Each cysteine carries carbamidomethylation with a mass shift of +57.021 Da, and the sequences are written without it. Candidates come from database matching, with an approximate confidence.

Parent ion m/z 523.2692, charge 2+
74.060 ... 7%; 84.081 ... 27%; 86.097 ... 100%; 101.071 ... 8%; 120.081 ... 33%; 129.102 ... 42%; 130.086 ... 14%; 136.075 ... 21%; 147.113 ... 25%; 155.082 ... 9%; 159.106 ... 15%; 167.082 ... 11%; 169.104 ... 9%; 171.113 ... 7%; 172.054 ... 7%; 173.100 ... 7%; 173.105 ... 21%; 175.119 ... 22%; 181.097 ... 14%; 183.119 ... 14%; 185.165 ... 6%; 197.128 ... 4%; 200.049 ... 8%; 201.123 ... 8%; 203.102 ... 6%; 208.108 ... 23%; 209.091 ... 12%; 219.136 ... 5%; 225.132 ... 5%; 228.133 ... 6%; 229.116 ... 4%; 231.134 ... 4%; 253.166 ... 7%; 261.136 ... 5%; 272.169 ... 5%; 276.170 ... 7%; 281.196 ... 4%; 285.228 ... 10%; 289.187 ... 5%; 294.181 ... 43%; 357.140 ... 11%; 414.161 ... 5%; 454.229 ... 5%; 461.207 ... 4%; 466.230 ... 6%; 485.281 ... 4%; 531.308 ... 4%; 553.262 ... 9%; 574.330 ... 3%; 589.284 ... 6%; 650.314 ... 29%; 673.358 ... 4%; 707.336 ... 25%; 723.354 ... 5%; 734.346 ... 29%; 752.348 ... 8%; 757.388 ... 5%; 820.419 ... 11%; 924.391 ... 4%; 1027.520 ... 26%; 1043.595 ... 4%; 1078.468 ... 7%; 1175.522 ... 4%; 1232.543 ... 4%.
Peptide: QPLGPSGDFK
Probability correct: 0.99
Alternative assignments: none in contention
PTMs: none | Monoisotopic mass: 1044.5240 Da | Precursor mass error: -0.2 ppm | Explained intensity: 58% | Bonds covered: 7 of 9 | Measured neutral mass: 1044.524 Da
What each peak is:
74.060 ... 7% ?; 84.081 ... 27% Imm-K-NH3; 86.097 ... 100% Imm-L/I; 101.071 ... 8% a1; 120.081 ... 33% Imm-F; 129.102 ... 42% y1-H2O; 130.086 ... 14% y1-NH3; 136.075 ... 21% ?; 147.113 ... 25% y1; 155.082 ... 9% internal GP; 159.106 ... 15% ?; 167.082 ... 11% ?; 169.104 ... 9% ?; 171.113 ... 7% internal LG; 172.054 ... 7% ?; 173.100 ... 7% ?; 173.105 ... 21% ?; 175.119 ... 22% ?; 181.097 ... 14% ?; 183.119 ... 14% ?; 185.165 ... 6% ?; 197.128 ... 4% ?; 200.049 ... 8% ?; 201.123 ... 8% ?; 203.102 ... 6% ?; 208.108 ... 23% b2-H2O; 209.091 ... 12% b2-NH3; 219.136 ... 5% ?; 225.132 ... 5% ?; 228.133 ... 6% ?; 229.116 ... 4% ?; 231.134 ... 4% ?; 253.166 ... 7% ?; 261.136 ... 5% ?; 272.169 ... 5% ?; 276.170 ... 7% y2-H2O; 281.196 ... 4% ?; 285.228 ... 10% ?; 289.187 ... 5% ?; 294.181 ... 43% y2; 357.140 ... 11% internal PSGD; 414.161 ... 5% ?; 454.229 ... 5% ?; 461.207 ... 4% ?; 466.230 ... 6% y4; 485.281 ... 4% ?; 531.308 ... 4% ?; 553.262 ... 9% y5; 574.330 ... 3% ?; 589.284 ... 6% ?; 650.314 ... 29% y6; 673.358 ... 4% ?; 707.336 ... 25% y7; 723.354 ... 5% ?; 734.346 ... 29% b8-H2O; 752.348 ... 8% ?; 757.388 ... 5% ?; 820.419 ... 11% y8; 924.391 ... 4% ?; 1027.520 ... 26% ?; 1043.595 ... 4% ?; 1078.468 ... 7% ?; 1175.522 ... 4% ?; 1232.543 ... 4% ?.

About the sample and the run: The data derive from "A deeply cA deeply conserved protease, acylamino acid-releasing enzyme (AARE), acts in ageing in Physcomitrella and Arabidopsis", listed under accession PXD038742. Protease for the digest: trypsin. Spectra were acquired on Q Exactive.